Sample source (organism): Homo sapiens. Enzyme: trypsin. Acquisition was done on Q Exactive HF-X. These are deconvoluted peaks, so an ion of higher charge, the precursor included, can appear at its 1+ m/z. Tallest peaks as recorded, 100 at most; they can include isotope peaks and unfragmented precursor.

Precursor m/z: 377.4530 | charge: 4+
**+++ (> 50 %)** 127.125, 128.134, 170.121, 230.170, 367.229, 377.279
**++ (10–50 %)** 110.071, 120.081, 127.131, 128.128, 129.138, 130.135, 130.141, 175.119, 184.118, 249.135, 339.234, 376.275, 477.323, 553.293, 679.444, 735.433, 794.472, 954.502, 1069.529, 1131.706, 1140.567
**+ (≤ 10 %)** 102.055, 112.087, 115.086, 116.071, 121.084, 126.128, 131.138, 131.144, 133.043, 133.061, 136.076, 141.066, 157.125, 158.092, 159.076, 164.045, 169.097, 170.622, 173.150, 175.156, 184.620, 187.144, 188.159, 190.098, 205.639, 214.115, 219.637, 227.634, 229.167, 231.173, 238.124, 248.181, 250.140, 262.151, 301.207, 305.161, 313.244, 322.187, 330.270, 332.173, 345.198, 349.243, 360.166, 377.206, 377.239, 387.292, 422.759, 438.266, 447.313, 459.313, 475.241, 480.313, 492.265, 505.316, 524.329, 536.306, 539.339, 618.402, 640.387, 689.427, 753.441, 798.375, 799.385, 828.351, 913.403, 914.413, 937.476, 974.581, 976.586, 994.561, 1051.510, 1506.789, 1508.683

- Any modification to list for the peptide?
  Yes, namely a TMT 6/10/11-plex tag on the N-terminus, carbamidomethylation on C4 and a TMT 6/10/11-plex tag on K6.

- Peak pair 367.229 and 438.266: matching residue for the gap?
  A difference of 71.037 is observed; it matches alanine (A), residue mass 71.037.

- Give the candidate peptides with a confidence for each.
  1. (+229.16)-HADC(+57.02)DK(+229.16)FR [firm]

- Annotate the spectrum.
  110.071 is immonium H, 112.087 is immonium R-NH3, 120.081 is immonium F, 121.084 is immonium F iso1, 126.128 is reporter, 127.125 is reporter, 127.131 is reporter, 128.128 is reporter, 128.134 is reporter, 129.138 is reporter, 130.135 is reporter, 130.141 is reporter, 131.138 is reporter, 131.144 is reporter, 133.043 is immonium C(cam), 158.092 is y1-NH3, 175.119 is y1, 184.118 is b1++, 184.620 is b1++ iso1, 219.637 is b2++, 230.170 is whole tag, 231.173 is whole tag iso1, 305.161 is y2-NH3, 322.187 is y2, 339.234 is a1, 367.229 is b1, 438.266 is b2, 553.293 is b3, 679.444 is y3, 794.472 is y4, 828.351 is b5, 937.476 is y5-NH3, 954.502 is y5, 1051.510 is y6-H2O, 1069.529 is y6, 1140.567 is y7, 1506.789 is p

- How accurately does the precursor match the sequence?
  +0.9 ppm, based on a calculated m/z of 377.4526.

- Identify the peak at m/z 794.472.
  The ion observed at m/z 794.472 is y4. It represents the last 4 residues (DKFR), charge 1+.

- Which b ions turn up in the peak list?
  b1, b2, b3 and b5.

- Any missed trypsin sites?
  missed=1; after K6.